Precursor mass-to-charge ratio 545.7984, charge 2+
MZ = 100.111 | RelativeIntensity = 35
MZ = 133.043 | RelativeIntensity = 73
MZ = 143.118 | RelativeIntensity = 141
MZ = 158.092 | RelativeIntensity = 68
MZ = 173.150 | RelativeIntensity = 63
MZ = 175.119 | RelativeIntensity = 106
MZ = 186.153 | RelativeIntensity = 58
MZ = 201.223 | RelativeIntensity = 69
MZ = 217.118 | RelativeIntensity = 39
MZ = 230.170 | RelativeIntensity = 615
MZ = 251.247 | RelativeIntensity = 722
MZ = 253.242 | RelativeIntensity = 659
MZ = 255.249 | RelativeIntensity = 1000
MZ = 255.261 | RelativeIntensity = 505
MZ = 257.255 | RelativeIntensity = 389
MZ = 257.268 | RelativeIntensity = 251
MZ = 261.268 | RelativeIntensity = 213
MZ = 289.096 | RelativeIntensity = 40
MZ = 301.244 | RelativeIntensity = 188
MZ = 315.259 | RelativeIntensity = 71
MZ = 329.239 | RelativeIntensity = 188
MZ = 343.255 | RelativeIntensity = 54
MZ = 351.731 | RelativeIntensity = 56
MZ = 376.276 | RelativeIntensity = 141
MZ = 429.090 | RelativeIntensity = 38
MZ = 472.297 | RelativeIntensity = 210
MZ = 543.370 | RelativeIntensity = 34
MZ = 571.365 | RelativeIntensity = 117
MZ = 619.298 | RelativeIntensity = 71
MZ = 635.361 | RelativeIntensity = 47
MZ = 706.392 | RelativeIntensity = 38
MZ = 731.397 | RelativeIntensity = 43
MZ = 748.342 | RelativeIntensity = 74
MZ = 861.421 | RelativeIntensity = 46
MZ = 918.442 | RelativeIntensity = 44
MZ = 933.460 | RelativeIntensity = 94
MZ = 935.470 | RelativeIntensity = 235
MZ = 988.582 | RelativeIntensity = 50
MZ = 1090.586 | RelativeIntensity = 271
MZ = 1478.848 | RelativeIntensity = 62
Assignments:
immonium C(cam): 133.043
y1-NH3: 158.092
y1: 175.119
cleaved tag: 230.170
a1: 315.259
b1: 343.255
b2: 472.297
a3: 543.370
b3: 571.365
y5: 619.298
b4: 731.397
y6: 748.342
precursor: 1090.586
Top candidate: (+229.16)-IEVC(+57.02)QGR, probability 90%
Modifications: a TMT 6/10/11-plex tag on the N-terminus and carbamidomethylation on C4; Calculated mass: 1089.5804 Da; Explained intensity: 25%; Bond coverage: 5 of 6; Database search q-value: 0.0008; Residues whose order the peaks leave open: Q5-G6

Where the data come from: The sample comes from Cyprinodon variegatus. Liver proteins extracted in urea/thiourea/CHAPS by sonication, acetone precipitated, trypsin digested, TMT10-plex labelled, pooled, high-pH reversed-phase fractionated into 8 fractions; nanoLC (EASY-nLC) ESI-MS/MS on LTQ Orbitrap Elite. Recorded for this sample: run type: fraction series; material: liver; sex: male; TMT mix: 5 ethinyl estradiol 100 ng/L pools and 5 solvent control (DMSO) pools; time: 7 days exposure. The proteins underwent trypsin digestion. Measurements were performed with LTQ Orbitrap Elite as the instrument.